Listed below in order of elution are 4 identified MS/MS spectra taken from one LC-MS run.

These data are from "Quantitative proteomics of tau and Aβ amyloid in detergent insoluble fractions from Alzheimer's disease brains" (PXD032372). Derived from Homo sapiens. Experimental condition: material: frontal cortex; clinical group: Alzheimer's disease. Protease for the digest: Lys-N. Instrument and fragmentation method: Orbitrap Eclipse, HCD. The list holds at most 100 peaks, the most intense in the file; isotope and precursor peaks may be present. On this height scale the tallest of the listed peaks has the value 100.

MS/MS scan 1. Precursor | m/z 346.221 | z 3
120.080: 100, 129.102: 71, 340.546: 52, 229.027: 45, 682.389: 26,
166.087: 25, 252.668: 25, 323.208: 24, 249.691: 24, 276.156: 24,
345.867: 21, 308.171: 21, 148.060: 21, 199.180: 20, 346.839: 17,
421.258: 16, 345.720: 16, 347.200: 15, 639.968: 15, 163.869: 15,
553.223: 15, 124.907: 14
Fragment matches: 148.06 (y1) | 276.16 (y2) | 682.39 (y6) | 323.21 (b6-NH3++) | 340.55 (precursor-NH3+++) | 308.17 (internal LGH) | 421.26 (internal LLGH)
Best match: KLLGHLVKE
Estimated confidence: 0.90
Calculated mass: 1035.6441 Da; Cleavages seen: 3 of 8; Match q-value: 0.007; Neutral mass: 1035.641 Da

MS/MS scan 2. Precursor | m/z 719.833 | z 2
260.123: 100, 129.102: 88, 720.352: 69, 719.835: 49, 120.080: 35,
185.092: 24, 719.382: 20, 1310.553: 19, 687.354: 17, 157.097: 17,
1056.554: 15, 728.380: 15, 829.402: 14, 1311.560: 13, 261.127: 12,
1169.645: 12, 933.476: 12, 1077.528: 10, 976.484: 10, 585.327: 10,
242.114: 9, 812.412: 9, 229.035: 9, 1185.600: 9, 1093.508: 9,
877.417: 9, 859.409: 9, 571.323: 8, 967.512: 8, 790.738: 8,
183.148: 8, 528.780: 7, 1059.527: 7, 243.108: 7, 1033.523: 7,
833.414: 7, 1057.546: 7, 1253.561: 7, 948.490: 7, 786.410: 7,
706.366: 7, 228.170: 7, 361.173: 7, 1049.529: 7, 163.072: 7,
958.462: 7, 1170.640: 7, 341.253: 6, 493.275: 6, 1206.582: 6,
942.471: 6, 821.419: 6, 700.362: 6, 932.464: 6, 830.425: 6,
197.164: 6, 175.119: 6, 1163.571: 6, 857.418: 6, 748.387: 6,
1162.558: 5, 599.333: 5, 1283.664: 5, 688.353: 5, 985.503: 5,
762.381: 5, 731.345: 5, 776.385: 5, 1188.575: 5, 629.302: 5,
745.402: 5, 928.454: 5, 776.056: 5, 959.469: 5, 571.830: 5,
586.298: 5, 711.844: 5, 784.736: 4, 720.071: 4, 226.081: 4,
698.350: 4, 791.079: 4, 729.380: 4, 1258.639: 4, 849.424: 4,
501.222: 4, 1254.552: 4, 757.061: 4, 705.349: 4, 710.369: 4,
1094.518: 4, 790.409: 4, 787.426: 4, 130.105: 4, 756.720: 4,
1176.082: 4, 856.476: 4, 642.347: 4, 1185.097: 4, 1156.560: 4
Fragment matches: 175.12 (y1) | 586.30 (y4) | 687.35 (y5) | 786.41 (y6) | 933.48 (y7) | 1093.51 (y8) | 1253.56 (y9) | 1310.55 (y10) | 719.84 (precursor++) | 120.08 (imm. F) | 688.35 (y5 M+1) | 1094.52 (y8 M+1) | 1311.56 (y10 M+1)
Best match: KGC[+57.0215]C[+57.0215]FVTFYTR
Estimated confidence: 0.90
Calculated mass: 1437.6533 Da; Cleavages seen: 8 of 10; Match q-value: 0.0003; Neutral mass: 1437.651 Da

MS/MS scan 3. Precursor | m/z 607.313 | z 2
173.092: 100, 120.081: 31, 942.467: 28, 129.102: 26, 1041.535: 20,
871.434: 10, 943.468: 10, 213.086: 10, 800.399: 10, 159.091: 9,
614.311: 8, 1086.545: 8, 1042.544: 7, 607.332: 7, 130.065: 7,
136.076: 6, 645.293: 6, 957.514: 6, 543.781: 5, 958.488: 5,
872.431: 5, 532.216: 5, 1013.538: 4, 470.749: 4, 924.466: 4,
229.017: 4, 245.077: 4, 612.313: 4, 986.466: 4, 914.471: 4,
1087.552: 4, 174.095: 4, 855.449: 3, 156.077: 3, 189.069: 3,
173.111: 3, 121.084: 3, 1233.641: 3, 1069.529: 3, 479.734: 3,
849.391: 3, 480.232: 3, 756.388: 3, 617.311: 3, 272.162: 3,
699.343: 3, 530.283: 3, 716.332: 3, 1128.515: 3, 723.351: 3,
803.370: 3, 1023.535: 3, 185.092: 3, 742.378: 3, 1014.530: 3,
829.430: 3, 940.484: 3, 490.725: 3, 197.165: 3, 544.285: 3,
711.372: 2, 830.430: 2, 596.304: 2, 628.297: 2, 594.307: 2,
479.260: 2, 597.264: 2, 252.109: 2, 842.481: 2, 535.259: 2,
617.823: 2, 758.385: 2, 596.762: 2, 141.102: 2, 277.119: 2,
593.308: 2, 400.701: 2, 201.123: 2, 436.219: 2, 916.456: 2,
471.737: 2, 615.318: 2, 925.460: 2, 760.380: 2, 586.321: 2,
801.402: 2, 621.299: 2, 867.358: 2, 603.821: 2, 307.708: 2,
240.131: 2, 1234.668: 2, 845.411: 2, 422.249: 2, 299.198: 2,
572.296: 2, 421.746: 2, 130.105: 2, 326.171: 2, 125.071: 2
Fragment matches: 173.09 (y2) | 272.16 (y3) | 614.31 (b6) | 800.40 (b7) | 400.70 (b7++) | 871.43 (b8) | 436.22 (b8++) | 942.47 (b9) | 471.74 (b9++) | 1041.54 (b10) | 596.30 (b6-H2O) | 924.47 (b9-H2O) | 1023.54 (b10-H2O) | 586.32 (a6) | 914.47 (a9) | 1013.54 (a10) | 185.09 (internal SP) | 612.31 (internal PSVWAA) | 159.09 (imm. W) | 174.10 (y2 M+1) | 615.32 (b6 M+1) | 801.40 (b7 M+1) | 872.43 (b8 M+1) | 943.47 (b9 M+1) | 1042.54 (b10 M+1)
Best match: KDSPSVWAAVPG
Estimated confidence: 0.90
Calculated mass: 1212.6139 Da; Cleavages seen: 5 of 11; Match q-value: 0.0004; Neutral mass: 1212.611 Da

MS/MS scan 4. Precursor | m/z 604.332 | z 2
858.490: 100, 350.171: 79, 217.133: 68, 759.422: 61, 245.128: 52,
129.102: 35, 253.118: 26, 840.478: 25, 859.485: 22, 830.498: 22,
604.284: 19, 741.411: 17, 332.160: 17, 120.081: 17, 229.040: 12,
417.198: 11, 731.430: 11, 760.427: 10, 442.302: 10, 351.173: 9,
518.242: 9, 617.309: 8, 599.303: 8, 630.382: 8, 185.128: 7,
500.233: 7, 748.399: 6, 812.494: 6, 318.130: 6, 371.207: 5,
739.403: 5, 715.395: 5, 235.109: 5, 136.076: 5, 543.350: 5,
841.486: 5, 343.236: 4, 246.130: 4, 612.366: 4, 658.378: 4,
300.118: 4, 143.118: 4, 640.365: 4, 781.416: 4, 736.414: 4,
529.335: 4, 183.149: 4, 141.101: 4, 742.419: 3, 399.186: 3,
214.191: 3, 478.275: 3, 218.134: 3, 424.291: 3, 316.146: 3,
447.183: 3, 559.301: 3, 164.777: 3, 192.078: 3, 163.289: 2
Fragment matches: 253.12 (y2) | 350.17 (y3) | 343.24 (b3) | 442.30 (b4) | 543.35 (b5) | 630.38 (b6) | 759.42 (b7) | 858.49 (b8) | 478.28 (b9++) | 235.11 (y2-H2O) | 332.16 (y3-H2O) | 424.29 (b4-H2O) | 612.37 (b6-H2O) | 741.41 (b7-H2O) | 371.21 (b7-H2O++) | 840.48 (b8-H2O) | 214.19 (a2) | 731.43 (a7) | 830.50 (a8) | 217.13 (internal PF-CO) | 245.13 (internal PF) | 300.12 (internal TSE-H2O) | 318.13 (internal TSE) | 417.20 (internal VTSE) | 120.08 (imm. F) | 218.13 (internal PF-CO M+1) | 246.13 (internal PF M+1) | 351.17 (y3 M+1) | 742.42 (b7-H2O M+1) | 760.43 (b7 M+1) | 841.49 (b8-H2O M+1)
Best match: KITVTSEVPFS
Estimated confidence: 0.99
Calculated mass: 1206.6496 Da; Cleavages seen: 7 of 10; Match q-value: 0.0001; Neutral mass: 1206.649 Da